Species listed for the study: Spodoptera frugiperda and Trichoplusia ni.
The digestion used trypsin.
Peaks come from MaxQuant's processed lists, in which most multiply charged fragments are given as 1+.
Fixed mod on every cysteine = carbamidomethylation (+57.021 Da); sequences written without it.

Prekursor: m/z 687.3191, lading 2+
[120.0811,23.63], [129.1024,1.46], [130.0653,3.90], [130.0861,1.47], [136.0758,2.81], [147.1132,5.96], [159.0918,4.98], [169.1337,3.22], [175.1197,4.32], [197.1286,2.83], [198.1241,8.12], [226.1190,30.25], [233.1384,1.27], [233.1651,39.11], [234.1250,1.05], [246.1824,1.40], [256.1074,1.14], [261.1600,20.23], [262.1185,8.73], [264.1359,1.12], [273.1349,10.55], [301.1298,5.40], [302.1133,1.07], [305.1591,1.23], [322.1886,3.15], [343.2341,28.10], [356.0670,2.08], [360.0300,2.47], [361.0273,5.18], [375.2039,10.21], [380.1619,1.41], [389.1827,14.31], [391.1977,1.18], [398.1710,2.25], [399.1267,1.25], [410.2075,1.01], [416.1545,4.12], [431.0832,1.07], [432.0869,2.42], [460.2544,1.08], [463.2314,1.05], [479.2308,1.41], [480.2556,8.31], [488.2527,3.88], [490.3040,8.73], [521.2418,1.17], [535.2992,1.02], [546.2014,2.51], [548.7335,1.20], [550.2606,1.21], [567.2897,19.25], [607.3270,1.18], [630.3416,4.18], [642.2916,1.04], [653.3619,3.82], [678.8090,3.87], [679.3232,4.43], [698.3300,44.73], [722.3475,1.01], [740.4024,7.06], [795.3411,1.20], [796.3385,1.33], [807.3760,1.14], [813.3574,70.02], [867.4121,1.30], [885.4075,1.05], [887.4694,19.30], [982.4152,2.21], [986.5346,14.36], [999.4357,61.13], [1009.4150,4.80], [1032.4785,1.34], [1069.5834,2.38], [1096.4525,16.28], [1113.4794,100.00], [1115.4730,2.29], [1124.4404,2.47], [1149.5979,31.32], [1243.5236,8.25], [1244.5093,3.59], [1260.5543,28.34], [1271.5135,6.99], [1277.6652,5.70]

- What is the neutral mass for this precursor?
  It is 1372.624 Da, since (m/z − 1.00728) × 2 gives that value.

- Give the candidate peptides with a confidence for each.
  IFNWDMSGTFR
Conf.: high, 99%

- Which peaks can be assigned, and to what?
  y9+	1113.4794
y7+	813.3574
y8+	999.4357
y6+	698.3300
a2+	233.1651
y10+	1260.5543
F immonium	120.0811
b2+	261.1600
y5+	567.2897
y9-NH3+	1096.4525
int. NW-CO	273.1349
b3+	375.2039
int. FN	262.1185
y4+	480.2556
y10-NH3+	1243.5236
int. NW	301.1298
W immonium	159.0918
y1+	175.1197
int. NWD	416.1545
precursor-NH3++	678.8090
y2+	322.1886
y8-NH3+	982.4152
y7-NH3+	796.3385
y2-NH3+	305.1591
y5-NH3+	550.2606
y9-NH3++	548.7335
y7-H2O+	795.3411
int. WD	302.1133
int. FN-CO	234.1250
y4-NH3+	463.2314

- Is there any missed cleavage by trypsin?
  It has none.